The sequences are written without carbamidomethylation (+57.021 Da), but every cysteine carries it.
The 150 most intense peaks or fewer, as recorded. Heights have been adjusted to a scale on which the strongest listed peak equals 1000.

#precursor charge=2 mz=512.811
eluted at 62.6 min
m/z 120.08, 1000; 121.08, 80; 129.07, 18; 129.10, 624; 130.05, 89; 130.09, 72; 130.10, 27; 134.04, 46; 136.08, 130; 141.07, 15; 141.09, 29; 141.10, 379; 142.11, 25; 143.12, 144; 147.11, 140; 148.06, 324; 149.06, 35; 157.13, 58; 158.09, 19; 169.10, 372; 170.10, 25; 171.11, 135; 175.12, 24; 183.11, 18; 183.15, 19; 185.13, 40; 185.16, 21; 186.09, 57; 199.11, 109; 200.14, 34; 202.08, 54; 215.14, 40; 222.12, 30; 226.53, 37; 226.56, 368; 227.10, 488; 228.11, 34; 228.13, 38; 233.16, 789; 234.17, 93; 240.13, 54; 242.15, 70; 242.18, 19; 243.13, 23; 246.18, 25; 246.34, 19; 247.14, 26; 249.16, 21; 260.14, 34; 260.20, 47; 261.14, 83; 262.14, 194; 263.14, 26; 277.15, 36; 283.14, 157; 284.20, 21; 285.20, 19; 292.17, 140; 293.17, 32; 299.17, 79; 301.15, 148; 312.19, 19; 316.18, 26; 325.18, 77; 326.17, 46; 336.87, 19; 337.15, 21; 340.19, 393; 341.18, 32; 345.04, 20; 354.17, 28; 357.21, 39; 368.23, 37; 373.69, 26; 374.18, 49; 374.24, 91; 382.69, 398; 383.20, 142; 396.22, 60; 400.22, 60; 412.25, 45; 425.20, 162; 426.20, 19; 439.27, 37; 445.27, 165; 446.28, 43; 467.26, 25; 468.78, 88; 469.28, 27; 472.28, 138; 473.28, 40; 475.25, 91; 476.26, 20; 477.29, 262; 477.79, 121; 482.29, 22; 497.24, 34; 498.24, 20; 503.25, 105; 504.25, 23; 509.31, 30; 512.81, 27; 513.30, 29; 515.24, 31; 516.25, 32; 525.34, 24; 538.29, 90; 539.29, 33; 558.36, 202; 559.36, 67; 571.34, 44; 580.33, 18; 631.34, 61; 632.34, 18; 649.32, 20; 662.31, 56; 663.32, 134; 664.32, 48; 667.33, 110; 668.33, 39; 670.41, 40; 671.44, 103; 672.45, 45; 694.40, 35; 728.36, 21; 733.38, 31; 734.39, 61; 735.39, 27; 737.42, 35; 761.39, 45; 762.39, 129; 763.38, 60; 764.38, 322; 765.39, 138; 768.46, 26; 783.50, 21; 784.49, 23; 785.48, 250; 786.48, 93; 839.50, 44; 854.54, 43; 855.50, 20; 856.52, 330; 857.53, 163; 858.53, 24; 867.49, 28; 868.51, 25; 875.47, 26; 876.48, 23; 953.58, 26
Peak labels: y(1) +K at 147.11, y(2) +L at 260.20, y(3) +N at 374.24, y(4) +A at 445.27, y(5) +L at 558.36, y(6) +L at 671.44, y(7) +N at 785.48, y(8) +A at 856.52, y(9) +P at 953.58, y(9)(2+) at 477.29, b(2) +AP at 169.10, b(3) +A at 240.13, b(4) +N at 354.17, b(5) +L at 467.26, y(1)-18 at 129.10, y(1)-17 at 130.09, y(3)-17 at 357.21, y(7)-17 at 768.46, y(8)-17 at 839.50, y(9)-17(2+) at 468.78, b(3)-18 at 222.12, b(4)-17 at 337.15, a(2) at 141.10, p(2+) at 512.81, internal-PAN at 283.14, internal-ANL at 299.17, internal-PANL at 396.22, internal-ANLL at 412.25, internal-PANLL at 509.31, y(1)-18 isotope at 130.10, a(2) isotope at 142.11, b(2) isotope at 170.10, y(4) isotope at 446.28, y(9)-17(2+) isotope at 469.28, y(9)(2+) isotope at 477.79, y(5) isotope at 559.36, y(6) isotope at 672.45, y(7) isotope at 786.48, y(8) isotope at 857.53, y(8) 2nd isotope at 858.53
Top candidate: APANLLANLK [high]
Monoisotopic mass: 1023.6077 Da | Intensity explained: 32% | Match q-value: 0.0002 | Protein match: Type II and III secretion system protein (CBS1_02350, A0ABX5QUK4) | Neutral mass: 1023.607 Da | Residues whose order the peaks leave open: none
Looks chimeric with: AVALVVPEVK (2+), giving b(2) at 171.11, b(3) at 242.15, y(2) at 246.18, y(4) at 472.28, y(5) at 571.34, y(6) at 670.41, y(7) at 783.50

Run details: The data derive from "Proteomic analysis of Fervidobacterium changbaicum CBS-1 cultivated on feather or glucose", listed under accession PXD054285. The biological source of the sample is Fervidobacterium changbaicum. Comparative shotgun proteomics of the thermophilic bacterium Fervidobacterium changbaicum CBS-1 grown anaerobically on chicken feather or glucose as sole carbon source. Cellular proteome and exoproteome were analysed to find enzymes involved in feather keratin degradation. Enzymatic digestion was performed using trypsin. The instrument in this experiment was Orbitrap Exploris 480.